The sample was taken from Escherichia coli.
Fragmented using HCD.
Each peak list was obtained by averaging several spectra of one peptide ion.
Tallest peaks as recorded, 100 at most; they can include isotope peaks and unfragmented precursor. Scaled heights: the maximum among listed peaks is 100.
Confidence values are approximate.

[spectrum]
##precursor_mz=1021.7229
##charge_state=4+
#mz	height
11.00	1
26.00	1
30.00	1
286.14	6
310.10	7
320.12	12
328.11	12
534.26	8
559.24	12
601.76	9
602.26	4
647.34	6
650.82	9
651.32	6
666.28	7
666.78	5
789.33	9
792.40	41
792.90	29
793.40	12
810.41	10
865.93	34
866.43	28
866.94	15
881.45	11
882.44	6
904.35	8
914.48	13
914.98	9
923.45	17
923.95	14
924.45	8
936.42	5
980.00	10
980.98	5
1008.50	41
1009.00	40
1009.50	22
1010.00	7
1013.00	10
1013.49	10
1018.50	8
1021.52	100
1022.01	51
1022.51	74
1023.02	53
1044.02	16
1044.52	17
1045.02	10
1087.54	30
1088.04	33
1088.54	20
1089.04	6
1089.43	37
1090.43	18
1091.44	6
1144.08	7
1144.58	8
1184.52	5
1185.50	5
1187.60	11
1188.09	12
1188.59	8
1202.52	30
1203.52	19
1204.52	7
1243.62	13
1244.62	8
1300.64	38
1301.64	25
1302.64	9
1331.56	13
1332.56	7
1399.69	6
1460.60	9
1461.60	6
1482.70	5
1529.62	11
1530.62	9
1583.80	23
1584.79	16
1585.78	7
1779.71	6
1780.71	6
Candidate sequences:
#1 APMMQTEDGQIEESYSISAGLDFPSVGPQHAYLNSTGR 98%
Elemental formula: C175H267N47O62S2
Calculated monoisotopic mass: 4082.8626 Da
Bonds covered: 24 of 37
Source protein: Tryptophan synthase beta chain (trpB, P0A879)
Stretches of unproven order: A1-Q5, T6-E7, G9-Q10, S14-Y15, P24-S25, P28-Q29, N34-R38
Marked peaks:
internal GLD: 286.14
y5: 534.26
b5: 559.24
y6: 647.34
y12^2: 650.82
y12^2 iso1: 651.32
b7: 789.33
y15^2: 792.40
y15^2 iso1: 792.90
y15^2 iso2: 793.40
y7: 810.41
y16^2: 865.93
y16^2 iso1: 866.43
y16^2 iso2: 866.94
y8: 881.45
y8 iso1: 882.44
b8: 904.35
y17^2: 923.45
y17^2 iso1: 923.95
y17^2 iso2: 924.45
y18^2: 980.00
y19^2: 1008.50
y19^2 iso1: 1009.00
y19^2 iso2: 1009.50
y19^2 iso3: 1010.00
y9: 1018.50
y20^2: 1044.02
y20^2 iso1: 1044.52
y20^2 iso2: 1045.02
y21^2: 1087.54
y21^2 iso1: 1088.04
y21^2 iso2: 1088.54
y21^2 iso3: 1089.04
b10: 1089.43
b10 iso1: 1090.43
b10 iso2: 1091.44
y22^2: 1144.08
y22^2 iso1: 1144.58
b11-H2O: 1184.52
b11-NH3: 1185.50
y23^2: 1187.60
y23^2 iso1: 1188.09
y23^2 iso2: 1188.59
b11: 1202.52
b11 iso1: 1203.52
b11 iso2: 1204.52
y11: 1243.62
y11 iso1: 1244.62
y12: 1300.64
y12 iso1: 1301.64
y12 iso2: 1302.64
b12: 1331.56
b12 iso1: 1332.56
y13: 1399.69
b13: 1460.60
b13 iso1: 1461.60
b14-H2O: 1529.62
b14-H2O iso1: 1530.62
y15: 1583.80
y15 iso1: 1584.79
y15 iso2: 1585.78
b16-H2O: 1779.71
b16-H2O iso1: 1780.71